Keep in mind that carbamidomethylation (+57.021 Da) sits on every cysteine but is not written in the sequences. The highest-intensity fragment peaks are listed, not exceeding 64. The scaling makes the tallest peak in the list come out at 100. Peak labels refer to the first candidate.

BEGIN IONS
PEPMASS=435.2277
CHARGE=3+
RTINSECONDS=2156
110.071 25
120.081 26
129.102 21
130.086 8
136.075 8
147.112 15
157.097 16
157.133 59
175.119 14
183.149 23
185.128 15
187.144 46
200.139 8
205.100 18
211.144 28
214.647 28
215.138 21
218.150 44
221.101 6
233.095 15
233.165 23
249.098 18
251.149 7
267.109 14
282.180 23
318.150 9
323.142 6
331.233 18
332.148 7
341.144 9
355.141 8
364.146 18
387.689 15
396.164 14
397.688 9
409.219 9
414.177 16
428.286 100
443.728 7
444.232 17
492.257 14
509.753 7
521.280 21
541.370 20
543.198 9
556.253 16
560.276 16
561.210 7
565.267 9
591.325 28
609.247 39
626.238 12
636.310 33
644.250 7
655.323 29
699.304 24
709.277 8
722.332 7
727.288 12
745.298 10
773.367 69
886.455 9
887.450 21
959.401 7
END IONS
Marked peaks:
  147.112 y1
  218.150 y2
  331.233 y3
  428.286 y4
  214.647 y4++
  541.370 y5
  267.109 b2
  414.177 b3
  561.210 b4
  129.102 y1-H2O
  130.086 y1-NH3
  200.139 y2-H2O
  249.098 b2-H2O
  396.164 b3-H2O
  543.198 b4-H2O
  644.250 b5-H2O
  699.304 b6-CH4SO
  745.298 b6-H2O
  282.180 int. PLA
  110.071 imm H
  120.081 imm F
Potential peptides:
1. EHFM(+15.99)TTLPLAK - confident
Chemical formula: C59H94N14O17S
Calculated monoisotopic mass: 1302.6642 Da
Mass error: -2.3 ppm
Matched intensity: 37%
Precursor neutral mass: 1302.661 Da

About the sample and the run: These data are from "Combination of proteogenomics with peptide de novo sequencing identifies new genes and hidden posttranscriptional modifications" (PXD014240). In terms of species, the sample is from Sordaria macrospora. Mycelium ground in liquid nitrogen, buffer extraction, ethanol precipitation, trypsin or GluC digestion; fractionated peptides on Ultimate 3000 nanoLC with Q Exactive HF, or unfractionated on Orbitrap Fusion Lumos for label-free quantification and PRM; PEAKS searches. Experimental condition: strain: R19027 (wild type); genotype: wild type; genome: PRJNA391581; material: mycelium; time: 7 days; medium: BMM liquid medium; method: trypsin digestion, pH 8. The sample was digested using trypsin.